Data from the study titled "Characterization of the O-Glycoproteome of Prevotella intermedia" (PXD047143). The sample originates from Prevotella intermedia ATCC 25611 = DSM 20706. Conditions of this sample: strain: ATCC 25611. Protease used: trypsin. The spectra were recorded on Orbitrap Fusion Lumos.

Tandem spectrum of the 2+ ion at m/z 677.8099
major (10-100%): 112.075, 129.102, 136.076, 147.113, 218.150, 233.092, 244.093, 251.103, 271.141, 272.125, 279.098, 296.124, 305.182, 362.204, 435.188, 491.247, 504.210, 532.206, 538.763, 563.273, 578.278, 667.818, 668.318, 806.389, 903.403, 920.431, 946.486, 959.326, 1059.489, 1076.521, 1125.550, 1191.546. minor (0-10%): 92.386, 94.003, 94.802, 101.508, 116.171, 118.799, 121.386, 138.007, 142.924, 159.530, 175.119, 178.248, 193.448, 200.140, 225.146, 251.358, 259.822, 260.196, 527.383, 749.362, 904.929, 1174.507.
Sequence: YDK(fo)NEVSEGSAK - 90%
PTMs: formylation on K3
Cleavages seen: 10 of 11
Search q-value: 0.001
From protein: PorT family protein (CUC04_04365, A0A2G9IFZ3)
Species: Prevotella intermedia
Precursor neutral mass: 1353.605 Da
Residues whose order the peaks leave open: E5-V6
Annotated peaks:
129.10  y1-H2O
136.08  imm. Y
147.11  y1
200.14  y2-H2O
218.15  y2
244.09  internal NE
251.10  a2
271.14  internal K(fo)N
272.13  internal DK(fo)
279.10  b2
305.18  y3
362.20  y4
435.19  b3
491.25  y5
532.21  b4-NH3
538.76  y10^2
578.28  y6
806.39  y8
903.40  y9-NH3
920.43  y9
1059.49  y10-NH3
1076.52  y10
1191.55  y11